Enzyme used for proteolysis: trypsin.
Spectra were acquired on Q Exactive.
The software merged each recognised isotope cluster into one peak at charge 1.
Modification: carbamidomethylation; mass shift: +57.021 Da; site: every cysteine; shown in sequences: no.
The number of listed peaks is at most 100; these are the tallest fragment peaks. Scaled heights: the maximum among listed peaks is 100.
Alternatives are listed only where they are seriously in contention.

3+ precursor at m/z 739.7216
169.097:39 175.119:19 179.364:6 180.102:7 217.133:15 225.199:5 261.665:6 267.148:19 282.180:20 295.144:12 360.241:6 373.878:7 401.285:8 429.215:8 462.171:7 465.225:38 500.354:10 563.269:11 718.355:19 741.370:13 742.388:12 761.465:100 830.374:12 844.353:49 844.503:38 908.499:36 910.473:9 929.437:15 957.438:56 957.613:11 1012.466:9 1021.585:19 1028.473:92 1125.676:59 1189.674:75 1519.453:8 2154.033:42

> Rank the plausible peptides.
VSGYHADNIAPAIM[Oxidation]GGFVLIR
Confidence: almost certain

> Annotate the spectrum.
761.465 -> y7, 1028.473 -> b10, 1189.674 -> y11, 1125.676 -> y11-CH4SO, 957.438 -> b9, 844.353 -> b8, 169.097 -> b2-H2O, 844.503 -> y8-CH4SO, 908.499 -> y8, 282.180 -> internal IAP, 1021.585 -> y9, 175.119 -> y1, 563.269 -> b11++, 500.354 -> y4, 401.285 -> y3, 429.215 -> internal PAIM[Oxidation]

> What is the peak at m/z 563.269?
At m/z 563.269: b11++, corresponding to the first 11 residues (VSGYHADNIAP), charge 2+.

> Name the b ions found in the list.
b8, b9, b10 and b11.

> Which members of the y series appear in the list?
y1, y3, y4, y7, y8, y9 and y11.